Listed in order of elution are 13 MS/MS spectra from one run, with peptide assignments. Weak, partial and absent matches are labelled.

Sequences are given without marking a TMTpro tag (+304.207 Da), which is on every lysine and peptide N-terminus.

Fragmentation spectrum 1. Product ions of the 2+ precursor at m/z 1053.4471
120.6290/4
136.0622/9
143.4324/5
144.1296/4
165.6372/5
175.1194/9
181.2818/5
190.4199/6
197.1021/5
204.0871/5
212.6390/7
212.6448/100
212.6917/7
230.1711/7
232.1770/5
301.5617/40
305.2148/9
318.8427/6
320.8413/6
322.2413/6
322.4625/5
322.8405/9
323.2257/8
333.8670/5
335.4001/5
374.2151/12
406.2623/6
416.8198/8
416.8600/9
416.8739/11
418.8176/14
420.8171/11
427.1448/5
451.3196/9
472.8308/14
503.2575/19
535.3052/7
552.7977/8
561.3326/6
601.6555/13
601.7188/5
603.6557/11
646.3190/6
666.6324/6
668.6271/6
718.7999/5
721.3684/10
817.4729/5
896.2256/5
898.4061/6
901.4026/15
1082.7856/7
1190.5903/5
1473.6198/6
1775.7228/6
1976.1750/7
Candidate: TEADS[+79.9663]TSEGPEDEAQR
Confidence in the match: tentative, 60%
Alternatives: TEADSTS[+79.9663]EGPEDEAQR [speculative, 15%]; TEADST[+79.9663]SEGPEDEAQR [speculative, 15%]
Annotation (top candidate): 175.1194 (y1); 305.2148 (whole tag); 374.2151 (y3); 406.2623 (b1); 503.2575 (y4); 535.3052 (b2); 721.3684 (b4); 901.4026 (y8); 1473.6198 (y14-H3PO4)

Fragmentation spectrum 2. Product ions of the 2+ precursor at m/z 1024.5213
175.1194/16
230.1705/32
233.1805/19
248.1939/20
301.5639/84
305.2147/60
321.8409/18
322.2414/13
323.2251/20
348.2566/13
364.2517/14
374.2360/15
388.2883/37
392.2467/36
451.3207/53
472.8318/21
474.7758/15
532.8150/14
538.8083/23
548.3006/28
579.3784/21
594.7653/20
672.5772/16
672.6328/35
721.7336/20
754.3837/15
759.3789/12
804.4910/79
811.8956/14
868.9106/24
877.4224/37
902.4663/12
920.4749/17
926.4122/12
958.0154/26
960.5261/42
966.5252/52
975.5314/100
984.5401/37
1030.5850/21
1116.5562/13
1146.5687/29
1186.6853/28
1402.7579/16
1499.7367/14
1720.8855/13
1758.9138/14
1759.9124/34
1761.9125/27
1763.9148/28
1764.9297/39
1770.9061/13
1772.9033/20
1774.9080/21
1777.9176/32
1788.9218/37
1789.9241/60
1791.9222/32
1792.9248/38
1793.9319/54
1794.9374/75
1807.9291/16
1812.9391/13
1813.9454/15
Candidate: SSS[+79.9663]SERPEPQQK
Confidence in the match: fair, 75%
Alternatives: S[+79.9663]SSSERPEPQQK [speculative, 10%]; SS[+79.9663]SSERPEPQQK [speculative, 10%]
Annotation (top candidate): 305.2147 (whole tag); 364.2517 (a1); 392.2467 (b1); 451.3207 (y1); 548.3006 (b3-H3PO4); 579.3784 (y2); 804.4910 (y4); 920.4749 (b6-H3PO4); 975.5314 (p-H3PO4^2); 1030.5850 (y6); 1146.5687 (b8-H3PO4); 1186.6853 (y7); 1402.7579 (y9); 1499.7367 (b11-H3PO4)

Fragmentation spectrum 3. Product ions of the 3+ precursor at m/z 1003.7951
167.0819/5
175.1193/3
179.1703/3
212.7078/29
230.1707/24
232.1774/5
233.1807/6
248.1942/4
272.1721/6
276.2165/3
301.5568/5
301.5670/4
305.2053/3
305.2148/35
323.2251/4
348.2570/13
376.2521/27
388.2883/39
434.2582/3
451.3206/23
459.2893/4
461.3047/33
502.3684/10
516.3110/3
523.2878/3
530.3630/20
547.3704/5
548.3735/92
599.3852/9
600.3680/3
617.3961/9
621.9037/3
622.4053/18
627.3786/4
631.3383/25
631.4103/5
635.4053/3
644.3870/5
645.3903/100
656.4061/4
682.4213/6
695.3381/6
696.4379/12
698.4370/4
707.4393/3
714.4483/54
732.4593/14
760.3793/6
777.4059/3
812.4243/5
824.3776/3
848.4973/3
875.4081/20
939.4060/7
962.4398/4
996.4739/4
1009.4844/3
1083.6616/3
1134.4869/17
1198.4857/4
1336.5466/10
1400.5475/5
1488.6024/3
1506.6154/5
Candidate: AM[+15.9949]GDEDSGDSDTS[+79.9663]PKPS[+79.9663]PK
Confidence in the match: fair, 75%
Alternatives: AM[+15.9949]GDEDSGDSDT[+79.9663]SPKPS[+79.9663]PK [speculative, 15%]
Annotation (top candidate): 305.2148 (whole tag); 348.2570 (a1); 376.2521 (b1); 451.3206 (y1); 459.2893 (b2-CH4SO); 516.3110 (b3-CH4SO); 523.2878 (b2); 530.3630 (y2-H2O); 548.3735 (y2); 617.3961 (y3-H3PO4); 622.4053 (y6-H3PO4^2); 631.3383 (b4-CH4SO); 695.3381 (b4); 714.4483 (y4-H3PO4); 760.3793 (b5-CH4SO); 812.4243 (y4); 824.3776 (b5); 875.4081 (b6-CH4SO); 939.4060 (b6); 962.4398 (b7-CH4SO); 1134.4869 (b9-CH4SO); 1198.4857 (b9); 1336.5466 (b11-CH4SO); 1400.5475 (b11)

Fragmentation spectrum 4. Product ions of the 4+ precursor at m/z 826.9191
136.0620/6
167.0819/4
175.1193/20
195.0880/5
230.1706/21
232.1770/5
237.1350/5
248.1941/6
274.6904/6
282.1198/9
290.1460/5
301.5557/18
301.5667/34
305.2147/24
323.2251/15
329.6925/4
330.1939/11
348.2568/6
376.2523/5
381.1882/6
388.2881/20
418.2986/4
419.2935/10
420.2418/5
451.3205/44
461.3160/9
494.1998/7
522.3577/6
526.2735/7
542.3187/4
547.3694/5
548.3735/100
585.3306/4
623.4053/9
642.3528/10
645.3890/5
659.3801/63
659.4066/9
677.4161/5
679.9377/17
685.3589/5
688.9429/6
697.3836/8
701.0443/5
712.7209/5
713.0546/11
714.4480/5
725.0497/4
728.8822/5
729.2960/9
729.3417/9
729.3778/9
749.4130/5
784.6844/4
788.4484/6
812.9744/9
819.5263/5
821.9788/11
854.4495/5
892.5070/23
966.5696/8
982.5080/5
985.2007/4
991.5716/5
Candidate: RES[+79.9663]PPAGQKTPDS[+79.9663]GHVSQEPK
Confidence in the match: fair, 75%
Alternatives: RES[+79.9663]PPAGQKT[+79.9663]PDSGHVSQEPK [speculative, 10%]
Annotation (top candidate): 195.0880 (int GH); 237.1350 (int HV); 274.6904 (y2^2); 305.2147 (whole tag); 330.1939 (b3-H3PO4^2); 381.1882 (int GHVS); 451.3205 (y1); 461.3160 (b1); 548.3735 (y2); 659.3801 (b3-H3PO4); 659.4066 (y3-H2O); 677.4161 (y3); 685.3589 (y10-H3PO4^2); 788.4484 (y4-NH3); 821.9788 (b10-H3PO4^2); 892.5070 (y5); 991.5716 (y6)

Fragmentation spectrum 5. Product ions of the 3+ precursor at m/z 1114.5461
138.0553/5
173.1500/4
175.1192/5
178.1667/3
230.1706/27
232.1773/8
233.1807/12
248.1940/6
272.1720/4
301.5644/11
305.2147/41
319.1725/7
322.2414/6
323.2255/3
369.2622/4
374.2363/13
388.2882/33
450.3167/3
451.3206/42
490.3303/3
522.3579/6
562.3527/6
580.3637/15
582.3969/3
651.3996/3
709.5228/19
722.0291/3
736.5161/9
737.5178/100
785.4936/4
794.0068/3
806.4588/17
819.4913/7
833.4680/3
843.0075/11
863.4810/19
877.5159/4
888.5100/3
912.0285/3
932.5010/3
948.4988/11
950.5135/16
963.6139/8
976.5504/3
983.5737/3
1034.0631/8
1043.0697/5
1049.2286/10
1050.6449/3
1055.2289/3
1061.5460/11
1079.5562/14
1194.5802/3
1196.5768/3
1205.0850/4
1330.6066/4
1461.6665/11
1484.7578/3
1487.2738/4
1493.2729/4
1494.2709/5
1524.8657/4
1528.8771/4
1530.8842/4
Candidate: KPESSKDS[+79.9663]S[+79.9663]EDESGPEEK
Confidence in the match: firm, 98%
Chemical formula: C110[13C]28H227N25[15N]8O56P2
Theoretical neutral mass: 3340.6107 Da
Intensity explained: 57%
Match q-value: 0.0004
Residues whose order the peaks leave open: P2-E3, S5-K6, S8-E10, P15-E16
Annotation: 305.2147 (whole tag); 369.2622 (b1^2); 451.3206 (y1); 562.3527 (y2-H2O); 580.3637 (y2); 709.5228 (a1); 737.5178 (b1); 785.4936 (b6^2); 806.4588 (y4); 833.4680 (int PESSK); 843.0075 (b7^2); 863.4810 (y5); 877.5159 (b8-H3PO4^2); 932.5010 (y6-H2O); 948.4988 (int PESSKD); 950.5135 (y6); 963.6139 (b3); 1050.6449 (b4); 1061.5460 (y7-H2O); 1079.5562 (y7); 1194.5802 (y8)

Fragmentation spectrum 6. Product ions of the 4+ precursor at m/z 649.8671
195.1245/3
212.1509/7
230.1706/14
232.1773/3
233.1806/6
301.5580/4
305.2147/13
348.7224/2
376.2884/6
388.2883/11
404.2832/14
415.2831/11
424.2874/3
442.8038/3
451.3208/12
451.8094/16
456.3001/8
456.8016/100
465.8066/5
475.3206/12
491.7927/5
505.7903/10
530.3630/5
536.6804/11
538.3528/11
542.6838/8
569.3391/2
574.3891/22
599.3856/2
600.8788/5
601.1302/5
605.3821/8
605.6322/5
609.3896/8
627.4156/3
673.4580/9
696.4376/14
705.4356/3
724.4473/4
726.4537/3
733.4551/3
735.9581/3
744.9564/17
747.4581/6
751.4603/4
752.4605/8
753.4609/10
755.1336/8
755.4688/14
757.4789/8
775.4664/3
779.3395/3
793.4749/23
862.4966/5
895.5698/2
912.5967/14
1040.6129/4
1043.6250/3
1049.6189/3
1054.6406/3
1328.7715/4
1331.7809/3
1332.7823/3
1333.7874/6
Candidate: VAVVRT[+79.9663]PPKS[+79.9663]PSASK
Confidence in the match: firm, 99%
Chemical formula: C91[13C]21H195N23[15N]6O35P2
Theoretical neutral mass: 2595.4372 Da
Intensity explained: 54%
Residues whose order the peaks leave open: P7-S10, P11-S12
Annotation: 305.2147 (whole tag); 376.2884 (a1); 404.2832 (b1); 415.2831 (b5^2); 451.3208 (y1); 456.8016 (b6-H3PO4^2); 475.3206 (b2); 505.7903 (b6^2); 530.3630 (int PK); 538.3528 (y2); 574.3891 (b3); 609.3896 (y3); 627.4156 (int PPK); 673.4580 (b4); 744.9564 (y9-H3PO4^2); 775.4664 (y5-H2O); 793.4749 (y5); 862.4966 (y6-H3PO4); 912.5967 (b6-H3PO4)

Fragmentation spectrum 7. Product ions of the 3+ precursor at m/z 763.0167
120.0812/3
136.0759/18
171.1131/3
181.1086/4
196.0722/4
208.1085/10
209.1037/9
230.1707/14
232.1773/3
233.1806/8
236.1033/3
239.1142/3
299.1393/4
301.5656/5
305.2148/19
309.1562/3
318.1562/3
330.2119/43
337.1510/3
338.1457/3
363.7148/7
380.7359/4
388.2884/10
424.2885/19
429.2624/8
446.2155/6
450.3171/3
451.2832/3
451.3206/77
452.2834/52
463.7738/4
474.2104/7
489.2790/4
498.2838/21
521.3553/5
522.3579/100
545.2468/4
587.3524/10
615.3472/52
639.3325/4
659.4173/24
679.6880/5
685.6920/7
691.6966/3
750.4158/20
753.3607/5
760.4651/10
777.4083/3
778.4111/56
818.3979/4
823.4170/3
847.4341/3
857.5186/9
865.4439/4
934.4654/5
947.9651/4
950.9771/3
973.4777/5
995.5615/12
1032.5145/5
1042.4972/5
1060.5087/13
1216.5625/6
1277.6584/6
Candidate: FYYSS[+79.9663]GSSS[+79.9663]PTHAK
Confidence in the match: speculative, 35%
Alternatives: FYYSSGSS[+79.9663]S[+79.9663]PTHAK [speculative, 35%]; FYYSSGS[+79.9663]SS[+79.9663]PTHAK [speculative, 25%]
Annotation (top candidate): 120.0812 (F immonium); 136.0759 (Y immonium); 181.1086 (int HA-CO); 209.1037 (int HA); 239.1142 (int TH); 305.2148 (whole tag); 330.2119 (y3^2); 380.7359 (y4^2); 424.2885 (a1); 429.2624 (y5^2); 451.3206 (y1); 452.2834 (b1); 463.7738 (y6-H3PO4^2); 522.3579 (y2); 587.3524 (a2); 615.3472 (b2); 659.4173 (y3); 750.4158 (a3); 760.4651 (y4); 778.4111 (b3); 847.4341 (b4-H2O); 857.5186 (y5); 865.4439 (b4); 934.4654 (b5-H3PO4)

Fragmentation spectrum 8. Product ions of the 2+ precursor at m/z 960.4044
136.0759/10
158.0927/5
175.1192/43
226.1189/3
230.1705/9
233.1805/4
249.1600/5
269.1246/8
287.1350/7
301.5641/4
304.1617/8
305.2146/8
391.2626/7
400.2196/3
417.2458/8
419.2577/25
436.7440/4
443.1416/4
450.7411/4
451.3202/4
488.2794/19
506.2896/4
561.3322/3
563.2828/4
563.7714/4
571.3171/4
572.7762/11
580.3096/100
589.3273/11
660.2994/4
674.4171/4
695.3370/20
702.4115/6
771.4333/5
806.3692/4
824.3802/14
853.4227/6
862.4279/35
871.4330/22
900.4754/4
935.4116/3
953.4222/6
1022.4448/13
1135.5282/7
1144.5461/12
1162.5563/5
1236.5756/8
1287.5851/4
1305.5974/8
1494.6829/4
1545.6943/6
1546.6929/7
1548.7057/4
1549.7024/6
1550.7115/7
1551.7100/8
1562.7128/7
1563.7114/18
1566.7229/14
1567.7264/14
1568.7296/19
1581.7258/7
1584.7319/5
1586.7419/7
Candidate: NS[+79.9663]TLS[+79.9663]EEDYIER
Confidence in the match: fair, 75%
Alternatives: NST[+79.9663]LS[+79.9663]EEDYIER [speculative, 20%]
Annotation (top candidate): 136.0759 (Y immonium); 158.0927 (y1-NH3); 175.1192 (y1); 287.1350 (y2-NH3); 304.1617 (y2); 305.2146 (whole tag); 391.2626 (a1); 400.2196 (y3-NH3); 417.2458 (y3); 419.2577 (b1); 488.2794 (b2-H3PO4); 563.2828 (y4-NH3); 580.3096 (y4); 589.3273 (b3-H3PO4); 695.3370 (y5); 702.4115 (b4-H3PO4); 806.3692 (y6-H2O); 824.3802 (y6); 935.4116 (y7-H2O); 953.4222 (y7); 1022.4448 (y8-H3PO4); 1135.5282 (y9-H3PO4); 1236.5756 (y10-H3PO4)

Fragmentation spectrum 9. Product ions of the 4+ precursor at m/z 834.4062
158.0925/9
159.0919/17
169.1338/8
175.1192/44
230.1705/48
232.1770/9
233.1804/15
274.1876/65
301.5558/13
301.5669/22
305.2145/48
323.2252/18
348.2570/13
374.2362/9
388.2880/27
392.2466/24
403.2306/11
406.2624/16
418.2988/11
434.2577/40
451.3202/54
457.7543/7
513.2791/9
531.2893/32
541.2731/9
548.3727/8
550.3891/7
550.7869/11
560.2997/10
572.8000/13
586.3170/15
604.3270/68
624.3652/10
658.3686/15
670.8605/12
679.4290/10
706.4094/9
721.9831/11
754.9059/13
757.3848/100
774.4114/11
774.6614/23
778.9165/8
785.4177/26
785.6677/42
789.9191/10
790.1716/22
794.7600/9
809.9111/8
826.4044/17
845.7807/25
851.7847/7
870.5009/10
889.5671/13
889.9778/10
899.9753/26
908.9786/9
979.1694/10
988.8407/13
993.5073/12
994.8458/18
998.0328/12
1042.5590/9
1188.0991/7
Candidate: ETS[+79.9663]PTRGEPVPAWEGKS[+79.9663]PEQEVR
Confidence in the match: good, 85%
Alternatives: ET[+79.9663]SPTRGEPVPAWEGKS[+79.9663]PEQEVR [speculative, 10%]
Chemical formula: C126[13C]14H224N34[15N]4O51P2
Theoretical neutral mass: 3333.5929 Da
Intensity explained: 47%
Residues whose order the peaks leave open: T2-S17, P18-E19
Annotation (top candidate): 158.0925 (y1-NH3); 159.0919 (W immonium); 175.1192 (y1); 274.1876 (y2); 305.2145 (whole tag); 403.2306 (y3); 406.2624 (a1); 434.2577 (b1); 513.2791 (y4-H2O); 531.2893 (y4); 541.2731 (int PTRGE); 572.8000 (b8-H3PO4^2); 604.3270 (b3-H3PO4); 658.3686 (y9-H3PO4^2); 670.8605 (b10-H3PO4^2); 754.9059 (b12-H3PO4^2); 757.3848 (y6); 809.9111 (p-H3PO4^4); 826.4044 (y7-H3PO4); 899.9753 (y13-H3PO4^2); 998.0328 (y15-H3PO4^2)

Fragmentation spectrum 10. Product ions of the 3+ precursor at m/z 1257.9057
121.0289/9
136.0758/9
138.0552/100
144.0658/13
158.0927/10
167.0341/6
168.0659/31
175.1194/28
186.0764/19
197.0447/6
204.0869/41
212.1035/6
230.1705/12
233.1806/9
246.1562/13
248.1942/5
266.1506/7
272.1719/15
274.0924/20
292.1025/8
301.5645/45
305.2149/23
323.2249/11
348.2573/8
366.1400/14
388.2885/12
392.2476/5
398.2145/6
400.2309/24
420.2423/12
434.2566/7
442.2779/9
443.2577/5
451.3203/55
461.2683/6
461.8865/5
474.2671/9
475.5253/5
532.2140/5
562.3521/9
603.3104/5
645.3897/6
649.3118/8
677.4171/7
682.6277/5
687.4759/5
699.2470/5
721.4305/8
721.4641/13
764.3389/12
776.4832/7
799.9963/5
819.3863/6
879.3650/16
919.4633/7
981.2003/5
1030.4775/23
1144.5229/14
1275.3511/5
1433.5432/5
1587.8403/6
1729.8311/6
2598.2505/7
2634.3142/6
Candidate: DNDDDQS[+79.9663]DKGTYTIELENPNSEEVEAR
Confidence in the match: tentative, 55%
Alternatives: DNDDDQSDKGTY[+79.9663]TIELENPNSEEVEAR [speculative, 35%]; DNDDDQSDKGT[+79.9663]YTIELENPNSEEVEAR [speculative, 5%]
Annotation (top candidate): 136.0758 (Y immonium); 158.0927 (y1-NH3); 175.1194 (y1); 246.1562 (y2); 305.2149 (whole tag); 392.2476 (a1); 420.2423 (b1); 474.2671 (y4); 603.3104 (y5); 649.3118 (b3); 764.3389 (b4); 819.3863 (y7); 879.3650 (b5); 1030.4775 (y9); 1144.5229 (y10); 1729.8311 (y15)

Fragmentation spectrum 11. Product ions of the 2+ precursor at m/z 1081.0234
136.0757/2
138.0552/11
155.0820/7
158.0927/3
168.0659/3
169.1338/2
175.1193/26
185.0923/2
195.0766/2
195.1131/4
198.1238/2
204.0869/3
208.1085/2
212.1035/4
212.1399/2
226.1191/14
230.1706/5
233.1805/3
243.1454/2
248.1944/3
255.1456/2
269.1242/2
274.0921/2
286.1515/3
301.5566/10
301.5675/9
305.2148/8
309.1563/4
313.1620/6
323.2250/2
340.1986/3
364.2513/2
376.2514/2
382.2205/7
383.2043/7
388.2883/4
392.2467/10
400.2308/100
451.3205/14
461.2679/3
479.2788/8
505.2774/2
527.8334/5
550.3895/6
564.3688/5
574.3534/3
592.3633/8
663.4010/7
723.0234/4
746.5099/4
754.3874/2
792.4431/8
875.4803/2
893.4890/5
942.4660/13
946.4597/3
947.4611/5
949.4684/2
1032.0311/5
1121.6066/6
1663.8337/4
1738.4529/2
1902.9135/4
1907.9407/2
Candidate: SSLAETLDSTGS[+79.9663]LDPQR
Confidence in the match: fair, 70%
Alternatives: SSLAETLDST[+79.9663]GSLDPQR [speculative, 15%]; SSLAETLDS[+79.9663]TGSLDPQR [speculative, 15%]
Annotation (top candidate): 158.0927 (y1-NH3); 175.1193 (y1); 198.1238 (int PQ-CO); 226.1191 (int PQ); 286.1515 (y2-NH3); 305.2148 (whole tag); 364.2513 (a1); 382.2205 (y3-H2O); 383.2043 (y3-NH3); 392.2467 (b1); 400.2308 (y3); 461.2679 (b2-H2O); 479.2788 (b2); 564.3688 (a3); 574.3534 (b3-H2O); 592.3633 (b3); 663.4010 (b4); 754.3874 (y7-H3PO4); 792.4431 (b5); 875.4803 (b6-H2O); 893.4890 (b6); 942.4660 (y9-H3PO4); 1032.0311 (p-H3PO4^2); 1121.6066 (b8); 1663.8337 (b14-H3PO4)

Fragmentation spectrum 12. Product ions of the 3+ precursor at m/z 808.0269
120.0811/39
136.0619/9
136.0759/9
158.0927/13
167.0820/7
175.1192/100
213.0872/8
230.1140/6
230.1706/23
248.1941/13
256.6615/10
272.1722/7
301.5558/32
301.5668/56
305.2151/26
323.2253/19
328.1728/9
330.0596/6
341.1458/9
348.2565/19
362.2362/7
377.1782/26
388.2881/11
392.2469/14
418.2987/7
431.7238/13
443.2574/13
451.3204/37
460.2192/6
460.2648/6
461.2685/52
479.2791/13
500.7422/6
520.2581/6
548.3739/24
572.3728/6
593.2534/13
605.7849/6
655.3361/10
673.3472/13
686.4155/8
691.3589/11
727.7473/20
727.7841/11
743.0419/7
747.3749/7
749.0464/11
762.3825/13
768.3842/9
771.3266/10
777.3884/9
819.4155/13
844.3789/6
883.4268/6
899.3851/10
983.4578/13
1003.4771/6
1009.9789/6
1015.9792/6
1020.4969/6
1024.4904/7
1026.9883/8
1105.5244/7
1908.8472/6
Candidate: SS[+79.9663]PDQFLFSS[+79.9663]LRSESDR
Confidence in the match: fair, 65%
Alternatives: SS[+79.9663]PDQFLFS[+79.9663]SLRSESDR [speculative, 30%]
Annotation (top candidate): 120.0811 (F immonium); 158.0927 (y1-NH3); 175.1192 (y1); 305.2151 (whole tag); 341.1458 (int PDQ); 377.1782 (y3); 392.2469 (b1); 431.7238 (y7^2); 460.2192 (int RSES); 461.2685 (b2-H3PO4); 593.2534 (y5); 673.3472 (b4-H3PO4); 771.3266 (b4); 777.3884 (y13-H3PO4^2); 883.4268 (y15-H3PO4^2); 899.3851 (b5)

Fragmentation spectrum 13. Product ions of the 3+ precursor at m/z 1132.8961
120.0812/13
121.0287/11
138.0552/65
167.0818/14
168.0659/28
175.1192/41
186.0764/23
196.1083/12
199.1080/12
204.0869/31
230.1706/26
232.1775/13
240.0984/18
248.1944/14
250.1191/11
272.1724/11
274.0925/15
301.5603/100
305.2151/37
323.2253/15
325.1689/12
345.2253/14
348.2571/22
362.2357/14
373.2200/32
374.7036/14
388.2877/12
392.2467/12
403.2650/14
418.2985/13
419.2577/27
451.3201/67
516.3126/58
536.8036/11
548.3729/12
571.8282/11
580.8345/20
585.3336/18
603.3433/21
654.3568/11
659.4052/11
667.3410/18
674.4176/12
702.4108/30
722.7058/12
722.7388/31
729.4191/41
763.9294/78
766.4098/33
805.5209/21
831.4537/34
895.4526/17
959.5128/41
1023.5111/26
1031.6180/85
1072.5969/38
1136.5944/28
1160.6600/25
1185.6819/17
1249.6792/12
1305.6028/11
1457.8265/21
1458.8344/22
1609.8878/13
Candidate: NM[+15.9949]TVEQLLTGS[+79.9663]PTS[+79.9663]PTVEPEKPTR
Confidence in the match: fair, 65%
Alternatives: NM[+15.9949]TVEQLLTGSPT[+79.9663]S[+79.9663]PTVEPEKPTR [speculative, 20%]; NM[+15.9949]TVEQLLT[+79.9663]GSPTS[+79.9663]PTVEPEKPTR [speculative, 10%]
Annotation (top candidate): 175.1192 (y1); 305.2151 (whole tag); 373.2200 (y3); 403.2650 (y4^2); 419.2577 (b1); 516.3126 (y6^2); 571.8282 (y7-H2O^2); 580.8345 (y7^2); 603.3433 (b3-CH4SO); 659.4052 (int PEK); 667.3410 (b3); 702.4108 (b4-CH4SO); 729.4191 (y10^2); 763.9294 (y11-H3PO4^2); 766.4098 (b4); 805.5209 (y4); 831.4537 (b5-CH4SO); 895.4526 (b5); 959.5128 (b6-CH4SO); 1023.5111 (b6); 1031.6180 (y6); 1072.5969 (b7-CH4SO); 1136.5944 (b7); 1160.6600 (y7); 1185.6819 (b8-CH4SO); 1249.6792 (b8); 1457.8265 (y10); 1458.8344 (y10 M+1)

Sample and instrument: Source species: Mus musculus. Brains lysed, digested, labeled with 16 TMT tags and pooled; basic pH RP fractionation, 95% phosphopeptide enrichment and 5% whole proteome; nano-LC 2.5 h (proteome) or 4 h (phospho) gradient on Q Exactive HF. Recorded for this sample: material: brain. enzyme=trypsin. Which instrument and fragmentation? Q Exactive HF and HCD.